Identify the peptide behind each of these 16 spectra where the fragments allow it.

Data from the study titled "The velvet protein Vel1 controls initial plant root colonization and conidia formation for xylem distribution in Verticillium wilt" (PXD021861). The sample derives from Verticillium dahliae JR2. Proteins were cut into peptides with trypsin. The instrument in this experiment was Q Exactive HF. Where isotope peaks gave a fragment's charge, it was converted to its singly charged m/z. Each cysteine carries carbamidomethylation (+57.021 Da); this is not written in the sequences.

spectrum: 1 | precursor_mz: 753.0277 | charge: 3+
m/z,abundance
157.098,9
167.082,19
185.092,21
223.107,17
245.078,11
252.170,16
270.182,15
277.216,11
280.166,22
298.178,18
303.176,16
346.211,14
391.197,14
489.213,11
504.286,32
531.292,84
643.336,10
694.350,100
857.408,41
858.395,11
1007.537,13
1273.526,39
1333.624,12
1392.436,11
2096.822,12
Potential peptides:
- [Gln->pyro-Glu]-QIPSILSYVDGDEYYGQQAK | probable
Precursor mass error: +1.2 ppm
Fragment assignments:
- 157.098: int(PS-CO)
- 167.082: int(PS-H2O)
- 185.092: int(PS)
- 245.078: int(DE)
- 280.166: int(IPS-H2O)
- 298.178: int(IPS)
- 346.211: y3
- 391.197: b4-H2O
- 504.286: b5-H2O
- 531.292: y5
- 694.350: y6
- 857.408: y7
- 1273.526: y11

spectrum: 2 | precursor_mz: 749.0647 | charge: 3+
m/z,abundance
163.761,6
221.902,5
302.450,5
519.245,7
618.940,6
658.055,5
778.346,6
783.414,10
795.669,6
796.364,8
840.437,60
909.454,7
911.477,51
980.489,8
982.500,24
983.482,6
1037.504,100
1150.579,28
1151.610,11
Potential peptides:
- [Acetyl]-AEHPAFTLAGLLAAGGTFGFVR | probable
Precursor mass error: +1.4 ppm
Fragment assignments:
- 778.346: b7-H2O
- 783.414: y7
- 796.364: b7
- 840.437: y8
- 909.454: b8
- 911.477: y9
- 980.489: b9
- 982.500: y10
- 1037.504: b10
- 1150.579: b11

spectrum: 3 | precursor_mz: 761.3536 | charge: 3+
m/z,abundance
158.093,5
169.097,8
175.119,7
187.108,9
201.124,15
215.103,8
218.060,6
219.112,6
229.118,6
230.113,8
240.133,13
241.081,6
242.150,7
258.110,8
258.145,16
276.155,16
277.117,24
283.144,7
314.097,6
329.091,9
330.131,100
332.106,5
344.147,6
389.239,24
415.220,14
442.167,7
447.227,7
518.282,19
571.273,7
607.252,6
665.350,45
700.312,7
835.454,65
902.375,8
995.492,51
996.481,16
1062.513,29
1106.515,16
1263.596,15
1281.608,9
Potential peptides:
- VDDLQESDVGTQCGLFEIEK | confident
Precursor mass error: -1.3 ppm
Fragment assignments:
- 187.108: a2
- 201.124: int(DL-CO)
- 215.103: b2
- 218.060: int(CG)
- 229.118: int(DL)
- 230.113: int(TQ)
- 242.150: int(LQ)
- 258.110: int(QE)
- 258.145: y2-H2O
- 276.155: y2
- 277.117: int(FE)
- 314.097: int(ESD-H2O)
- 330.131: b3
- 332.106: int(ESD)
- 344.147: int(DDL)
- 389.239: y3
- 447.227: int(GLFE)
- 518.282: y4
- 571.273: b5
- 665.350: y5
- 700.312: b6
- 835.454: y7
- 902.375: b8
- 995.492: y8
- 1106.515: y9-NH3
- 1263.596: y11-H2O
- 1281.608: y11

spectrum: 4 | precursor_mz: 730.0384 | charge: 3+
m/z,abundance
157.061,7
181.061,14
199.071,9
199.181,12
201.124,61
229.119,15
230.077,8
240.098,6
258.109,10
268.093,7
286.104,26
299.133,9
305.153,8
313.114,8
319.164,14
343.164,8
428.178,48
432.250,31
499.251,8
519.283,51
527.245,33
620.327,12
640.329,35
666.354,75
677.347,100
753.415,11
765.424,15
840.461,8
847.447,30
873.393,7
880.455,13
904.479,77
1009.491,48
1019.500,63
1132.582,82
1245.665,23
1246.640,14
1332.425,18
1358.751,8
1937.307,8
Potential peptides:
- [Acetyl]-SSSPSNEVLILDGGLGTSLGDK | confident
Precursor mass error: +1.2 ppm
Fragment assignments:
- 199.071: b2-H2O
- 201.124: int(SL)
- 229.119: int(EV)
- 230.077: int(DGG)
- 286.104: b3-H2O
- 299.133: int(PSN)
- 319.164: y3
- 343.164: int(NEV)
- 428.178: int(PSNE)
- 432.250: y4
- 519.283: y5
- 527.245: int(PSNEV)
- 620.327: y6
- 640.329: int(PSNEVL)
- 677.347: y7
- 847.447: y9
- 904.479: y10
- 1019.500: y11
- 1132.582: y12
- 1245.665: y13
- 1358.751: y14

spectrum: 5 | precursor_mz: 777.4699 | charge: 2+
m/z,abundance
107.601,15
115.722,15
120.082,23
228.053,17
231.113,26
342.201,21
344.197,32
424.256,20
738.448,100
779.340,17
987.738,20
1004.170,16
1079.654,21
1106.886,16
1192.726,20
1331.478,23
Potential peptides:
- FTIIDLLPLNVAPK | possible
Fragment assignments:
- 120.082: immonium F
- 231.113: b2-H2O
- 342.201: int(IID)
- 344.197: b3-H2O
- 424.256: int(PLNV)
- 738.448: y7
- 1079.654: y10
- 1192.726: y11

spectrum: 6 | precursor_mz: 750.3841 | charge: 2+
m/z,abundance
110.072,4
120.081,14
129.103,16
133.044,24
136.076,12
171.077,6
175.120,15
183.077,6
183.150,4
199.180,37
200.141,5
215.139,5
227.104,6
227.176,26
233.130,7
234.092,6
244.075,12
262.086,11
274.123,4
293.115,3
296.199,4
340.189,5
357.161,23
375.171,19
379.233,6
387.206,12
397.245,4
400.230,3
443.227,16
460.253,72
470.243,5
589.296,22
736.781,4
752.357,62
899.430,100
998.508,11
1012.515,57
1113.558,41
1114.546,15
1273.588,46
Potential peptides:
- LLCTLFYEPSTR | confident
Precursor mass error: +3.1 ppm
Fragment assignments:
- 120.081: immonium F
- 133.044: immonium C(cam)
- 136.076: immonium Y
- 175.120: y1
- 199.180: a2
- 215.139: int(TL)
- 227.104: int(EP)
- 227.176: b2
- 234.092: int(CT-CO)
- 244.075: int(CT-H2O)
- 262.086: int(CT)
- 274.123: int(LC)
- 293.115: int(YE)
- 357.161: int(LCT-H2O)
- 375.171: int(LCT)
- 387.206: b3
- 443.227: y4-NH3
- 460.253: y4
- 470.243: b4-H2O
- 589.296: y5
- 752.357: y6
- 899.430: y7
- 1012.515: y8
- 1113.558: y9
- 1273.588: y10

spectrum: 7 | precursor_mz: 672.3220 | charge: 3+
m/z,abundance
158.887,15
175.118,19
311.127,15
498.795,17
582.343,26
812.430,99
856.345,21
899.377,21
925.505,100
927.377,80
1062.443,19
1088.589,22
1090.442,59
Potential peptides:
- [Gln->pyro-Glu]-QRDDETQAYLTEFFLR | probable
Precursor mass error: +0.5 ppm
Fragment assignments:
- 175.118: y1
- 582.343: y4
- 812.430: y6
- 856.345: b7
- 925.505: y7
- 927.377: b8
- 1062.443: a9
- 1088.589: y8
- 1090.442: b9

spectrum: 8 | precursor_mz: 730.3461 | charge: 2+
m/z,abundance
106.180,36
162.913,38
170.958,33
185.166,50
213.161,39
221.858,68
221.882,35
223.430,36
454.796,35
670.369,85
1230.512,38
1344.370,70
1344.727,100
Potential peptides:
- IVEGEDM[Oxidation]PGVQNR | possible
Fragment assignments:
- 185.166: a2
- 213.161: b2
- 670.369: y6
- 1230.512: y11-NH3

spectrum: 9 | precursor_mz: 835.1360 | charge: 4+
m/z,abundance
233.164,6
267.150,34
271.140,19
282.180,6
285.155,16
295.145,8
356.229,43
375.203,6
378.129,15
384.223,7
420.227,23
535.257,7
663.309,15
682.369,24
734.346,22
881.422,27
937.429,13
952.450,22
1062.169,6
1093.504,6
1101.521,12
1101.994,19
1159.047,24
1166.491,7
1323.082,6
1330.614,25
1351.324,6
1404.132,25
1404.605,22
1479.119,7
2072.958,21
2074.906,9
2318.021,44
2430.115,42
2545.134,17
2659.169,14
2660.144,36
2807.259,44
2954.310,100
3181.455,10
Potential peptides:
- GVGGIFFDDLDETEKDRENTFAFAQDCLK | confident
Precursor mass error: -2.9 ppm
Fragment assignments:
- 267.150: int(FF-CO)
- 271.140: b4
- 295.145: int(FF)
- 356.229: a5
- 375.203: int(GGIF)
- 378.129: int(FDD)
- 384.223: b5
- 420.227: y3
- 535.257: y4
- 663.309: y5
- 734.346: y6
- 881.422: y7
- 952.450: y8
- 1101.521: y18(2+)
- 1159.047: y19(2+)
- 1330.614: y22(2+)
- 1404.132: y23(2+)
- 2072.958: y17
- 2430.115: y20
- 2545.134: y21
- 2660.144: y22
- 2807.259: y23
- 2954.310: y24
- 3181.455: y27

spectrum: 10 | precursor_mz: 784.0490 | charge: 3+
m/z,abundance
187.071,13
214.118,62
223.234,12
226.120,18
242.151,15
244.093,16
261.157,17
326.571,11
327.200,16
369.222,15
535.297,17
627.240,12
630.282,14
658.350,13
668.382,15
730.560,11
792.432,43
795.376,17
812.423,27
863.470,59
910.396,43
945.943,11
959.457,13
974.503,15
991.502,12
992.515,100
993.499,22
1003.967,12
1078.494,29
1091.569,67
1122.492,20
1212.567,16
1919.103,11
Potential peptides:
- DTDKGYELAEHVEAGTVFVNR | probable
Precursor mass error: +0.6 ppm
Fragment assignments:
- 214.118: int(VN)
- 535.297: y4
- 630.282: b11(2+)
- 792.432: y7
- 863.470: y8
- 974.503: y9-H2O
- 992.515: y9
- 1091.569: y10
- 1122.492: b10

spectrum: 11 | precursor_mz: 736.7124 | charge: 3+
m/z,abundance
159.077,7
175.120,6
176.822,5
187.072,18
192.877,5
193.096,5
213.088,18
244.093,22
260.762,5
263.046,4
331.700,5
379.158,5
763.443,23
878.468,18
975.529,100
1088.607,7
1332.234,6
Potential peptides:
- DAGYPDISTSILPDGAFSLIR | probable
Precursor mass error: +2.0 ppm
Fragment assignments:
- 159.077: a2
- 175.120: y1
- 187.072: b2
- 213.088: int(PD)
- 244.093: b3
- 763.443: y7
- 878.468: y8
- 975.529: y9
- 1088.607: y10

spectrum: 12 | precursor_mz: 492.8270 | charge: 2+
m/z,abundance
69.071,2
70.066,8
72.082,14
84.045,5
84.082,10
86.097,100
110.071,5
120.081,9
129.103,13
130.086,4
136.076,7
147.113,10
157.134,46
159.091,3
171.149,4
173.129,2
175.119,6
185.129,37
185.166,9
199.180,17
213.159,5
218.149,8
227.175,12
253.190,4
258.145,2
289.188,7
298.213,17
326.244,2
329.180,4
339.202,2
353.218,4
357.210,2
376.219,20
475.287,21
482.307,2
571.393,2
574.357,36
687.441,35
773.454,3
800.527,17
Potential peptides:
- ALILVVSAAK | confident
Precursor mass error: +1.6 ppm
Fragment assignments:
- 72.082: immonium V
- 84.082: immonium K-NH3
- 86.097: immonium L/I
- 129.103: y1-H2O
- 130.086: y1-NH3
- 147.113: y1
- 157.134: a2
- 185.129: b2
- 185.166: int(LV-CO)
- 199.180: int(LI-CO)
- 213.159: int(LV)
- 218.149: y2
- 227.175: int(LI)
- 258.145: int(VSA)
- 289.188: y3
- 298.213: b3
- 326.244: int(ILV)
- 329.180: int(VSAA)
- 376.219: y4
- 475.287: y5
- 574.357: y6
- 687.441: y7
- 800.527: y8

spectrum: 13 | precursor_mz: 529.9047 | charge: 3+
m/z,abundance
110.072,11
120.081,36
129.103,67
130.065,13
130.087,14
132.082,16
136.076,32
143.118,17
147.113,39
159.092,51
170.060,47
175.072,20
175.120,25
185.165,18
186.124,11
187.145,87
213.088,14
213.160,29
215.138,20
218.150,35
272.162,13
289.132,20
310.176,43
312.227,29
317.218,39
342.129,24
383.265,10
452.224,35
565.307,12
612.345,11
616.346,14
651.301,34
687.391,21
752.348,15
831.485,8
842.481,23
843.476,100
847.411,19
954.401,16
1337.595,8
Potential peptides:
- WFDGKSDTPEDYK | probable
Precursor mass error: +2.1 ppm
Fragment assignments:
- 120.081: immonium F
- 129.103: y1-H2O
- 130.087: y1-NH3
- 136.076: immonium Y
- 147.113: y1
- 159.092: immonium W
- 310.176: y2
- 342.129: int(PED)
- 651.301: y5
- 752.348: y6
- 954.401: y8

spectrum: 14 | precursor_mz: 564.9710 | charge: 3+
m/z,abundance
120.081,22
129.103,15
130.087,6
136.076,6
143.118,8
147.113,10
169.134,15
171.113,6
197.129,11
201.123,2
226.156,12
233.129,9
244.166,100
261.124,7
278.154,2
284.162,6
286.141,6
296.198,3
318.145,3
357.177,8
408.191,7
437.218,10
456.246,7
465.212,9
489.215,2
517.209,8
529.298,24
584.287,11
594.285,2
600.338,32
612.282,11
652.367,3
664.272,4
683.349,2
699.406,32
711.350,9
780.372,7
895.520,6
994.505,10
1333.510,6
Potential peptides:
- FGPYFVSPVVAGLDPK | confident
Precursor mass error: -0.7 ppm
Fragment assignments:
- 120.081: immonium F
- 129.103: y1-H2O
- 130.087: y1-NH3
- 136.076: immonium Y
- 143.118: int(VA-CO)
- 147.113: y1
- 169.134: int(PV-CO)
- 171.113: int(VA)
- 197.129: int(PV)
- 226.156: y2-H2O
- 233.129: int(PY-CO)
- 244.166: y2
- 261.124: int(PY)
- 284.162: int(VSP)
- 286.141: int(GLD)
- 296.198: int(PVV)
- 318.145: int(GPY)
- 357.177: int(AGLD)
- 408.191: int(PYF)
- 437.218: a4
- 465.212: b4
- 529.298: y5
- 584.287: a5
- 600.338: y6
- 612.282: b5
- 699.406: y7
- 711.350: b6
- 780.372: b7-H2O
- 895.520: y9
- 994.505: b9

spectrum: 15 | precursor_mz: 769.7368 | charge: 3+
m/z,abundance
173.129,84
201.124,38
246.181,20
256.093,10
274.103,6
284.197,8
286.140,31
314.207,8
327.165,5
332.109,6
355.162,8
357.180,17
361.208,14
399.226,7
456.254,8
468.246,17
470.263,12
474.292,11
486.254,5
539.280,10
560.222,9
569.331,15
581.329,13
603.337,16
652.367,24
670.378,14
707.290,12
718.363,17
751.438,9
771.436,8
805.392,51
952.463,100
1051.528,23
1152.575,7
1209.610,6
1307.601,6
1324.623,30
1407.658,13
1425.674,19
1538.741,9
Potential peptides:
- SILGDLAVLTNGTVFSDELDVK at M+1 | probable
Fragment assignments:
- 173.129: a2
- 201.124: b2
- 246.181: y2
- 284.197: int(ILG)
- 286.140: int(LGD)
- 314.207: b3
- 332.109: int(SDE)
- 357.180: int(GDLA)
- 361.208: y3
- 399.226: int(ILGD)
- 468.246: b5-H2O
- 474.292: y4
- 486.254: b5
- 581.329: b6-H2O
- 603.337: y5
- 652.367: b7-H2O
- 670.378: b7
- 718.363: y6
- 751.438: b8-H2O
- 805.392: y7
- 952.463: y8
- 1051.528: y9
- 1152.575: y10
- 1209.610: y11
- 1407.658: y13-NH3

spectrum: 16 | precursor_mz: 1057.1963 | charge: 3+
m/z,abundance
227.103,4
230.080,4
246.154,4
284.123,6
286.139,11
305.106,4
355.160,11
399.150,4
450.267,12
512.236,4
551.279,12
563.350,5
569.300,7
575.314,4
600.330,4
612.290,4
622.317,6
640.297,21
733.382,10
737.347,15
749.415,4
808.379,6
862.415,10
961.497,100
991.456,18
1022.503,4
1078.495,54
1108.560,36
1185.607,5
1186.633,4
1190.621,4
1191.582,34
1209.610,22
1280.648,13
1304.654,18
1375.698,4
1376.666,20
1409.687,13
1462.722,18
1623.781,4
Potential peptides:
- VVTSGGVSAGIDAALYM[Oxidation]VSALISEESATEVAR | probable
Precursor mass error: -6.0 ppm
Fragment assignments:
- 246.154: y2
- 286.139: int(GID)
- 575.314: y5
- 600.330: b7
- 733.382: y7
- 862.415: y8
- 991.456: y9
- 1078.495: y10
- 1185.607: b14
- 1191.582: y11
- 1304.654: y12
- 1375.698: y13
- 1462.722: y14